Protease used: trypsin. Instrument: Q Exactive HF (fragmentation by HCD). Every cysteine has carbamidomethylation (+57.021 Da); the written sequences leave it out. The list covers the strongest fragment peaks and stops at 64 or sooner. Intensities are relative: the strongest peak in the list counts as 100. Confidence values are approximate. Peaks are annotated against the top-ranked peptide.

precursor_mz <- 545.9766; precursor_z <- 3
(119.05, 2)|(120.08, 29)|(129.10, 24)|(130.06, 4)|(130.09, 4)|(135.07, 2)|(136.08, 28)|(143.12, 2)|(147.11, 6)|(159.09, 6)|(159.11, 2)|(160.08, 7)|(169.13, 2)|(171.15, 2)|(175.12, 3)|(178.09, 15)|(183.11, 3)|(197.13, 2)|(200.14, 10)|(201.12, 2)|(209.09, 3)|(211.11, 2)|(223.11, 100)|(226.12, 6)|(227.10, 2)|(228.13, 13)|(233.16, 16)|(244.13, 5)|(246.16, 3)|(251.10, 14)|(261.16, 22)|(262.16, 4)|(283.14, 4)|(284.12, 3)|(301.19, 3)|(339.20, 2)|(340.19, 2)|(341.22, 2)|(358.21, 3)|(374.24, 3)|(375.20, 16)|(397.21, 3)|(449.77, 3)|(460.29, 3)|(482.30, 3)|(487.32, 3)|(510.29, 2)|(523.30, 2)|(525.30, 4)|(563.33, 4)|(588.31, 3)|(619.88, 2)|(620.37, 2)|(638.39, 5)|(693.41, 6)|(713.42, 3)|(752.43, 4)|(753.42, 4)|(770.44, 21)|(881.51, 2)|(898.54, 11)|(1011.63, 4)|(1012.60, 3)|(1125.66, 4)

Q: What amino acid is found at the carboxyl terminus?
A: Lysine, symbol K.

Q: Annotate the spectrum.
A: y1 +K = 147.11, y2 +N = 261.16, y3 +L = 374.24, y4 +L = 487.32, y6 +PE = 713.42, y7 +G = 770.44, y8 +K = 898.54, y8++ = 449.77, y10 +NI = 1125.66, y10++ = 563.33, y11++ +L = 619.88, y12++ +F = 693.41, b2 +SY = 251.10, y1-H2O = 129.10, y1-NH3 = 130.09, y2-NH3 = 244.13, y7-H2O = 752.43, y7-NH3 = 753.42, y8-NH3 = 881.51, a2 = 223.11, int LN-CO = 200.14, int PE-H2O = 209.09, int PE = 227.10, int LN = 228.13, int GPE = 284.12, int PEL = 340.19, int LNI = 341.22, int FLN = 375.20, int GPEL = 397.21, Imm-F = 120.08, Imm-Y = 136.08, y11++ isotope = 620.37

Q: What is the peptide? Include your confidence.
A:
1. SYFLNIKGPELLNK	confident, 99%

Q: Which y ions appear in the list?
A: y1, y2, y3, y4, y6, y7, y8, y10, y11 and y12.

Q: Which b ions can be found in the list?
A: b2.